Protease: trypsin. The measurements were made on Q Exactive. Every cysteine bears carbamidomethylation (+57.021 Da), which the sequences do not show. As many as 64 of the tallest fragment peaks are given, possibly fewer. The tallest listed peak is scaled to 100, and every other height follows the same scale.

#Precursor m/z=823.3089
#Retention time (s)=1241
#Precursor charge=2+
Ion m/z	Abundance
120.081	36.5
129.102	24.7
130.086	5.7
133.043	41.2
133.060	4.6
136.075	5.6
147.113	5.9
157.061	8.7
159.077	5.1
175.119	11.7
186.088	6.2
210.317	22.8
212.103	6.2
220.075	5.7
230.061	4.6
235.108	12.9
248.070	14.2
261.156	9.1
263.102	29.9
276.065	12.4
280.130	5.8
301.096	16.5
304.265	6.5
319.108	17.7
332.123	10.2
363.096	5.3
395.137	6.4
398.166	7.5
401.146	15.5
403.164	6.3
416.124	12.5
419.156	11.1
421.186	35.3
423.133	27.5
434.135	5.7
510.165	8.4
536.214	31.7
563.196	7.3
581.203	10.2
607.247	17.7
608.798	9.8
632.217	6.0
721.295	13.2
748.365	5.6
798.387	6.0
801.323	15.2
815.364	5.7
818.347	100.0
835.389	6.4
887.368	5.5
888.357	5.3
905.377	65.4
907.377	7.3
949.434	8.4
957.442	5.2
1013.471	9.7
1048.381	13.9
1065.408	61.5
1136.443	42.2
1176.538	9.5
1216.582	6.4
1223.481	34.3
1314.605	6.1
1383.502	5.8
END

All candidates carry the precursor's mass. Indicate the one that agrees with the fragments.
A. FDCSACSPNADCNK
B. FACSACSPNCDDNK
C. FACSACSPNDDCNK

FDCSACSPNADCNK, labeled A. The number of matched b and y ions is 16 for A, 2 for B and 4 for C.

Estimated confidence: 0.99
Peak annotations:
ion	m/z
y1	147.113
y2	261.156
y3	421.186
y4	536.214
y5	607.247
y6	721.295
y7	818.347
y8	905.377
y9	1065.408
y10	1136.443
y11	1223.481
y12	1383.502
b2	263.102
b3	423.133
b4	510.165
b5	581.203
y1-H2O	129.102
y1-NH3	130.086
y7-NH3	801.323
y8-H2O	887.368
y8-NH3	888.357
y9-NH3	1048.381
b5-H2O	563.196
a2	235.108
a3	395.137
internal-SA	159.077
internal-NA	186.088
internal-PN	212.103
internal-CS-CO	220.075
internal-CS-H2O	230.061
internal-CS	248.070
internal-DC	276.065
internal-CSA-H2O	301.096
internal-CSA	319.108
internal-DCS	363.096
internal-PNAD	398.166
internal-DCSA	434.135
imm. F	120.081
imm. C(cam)	133.043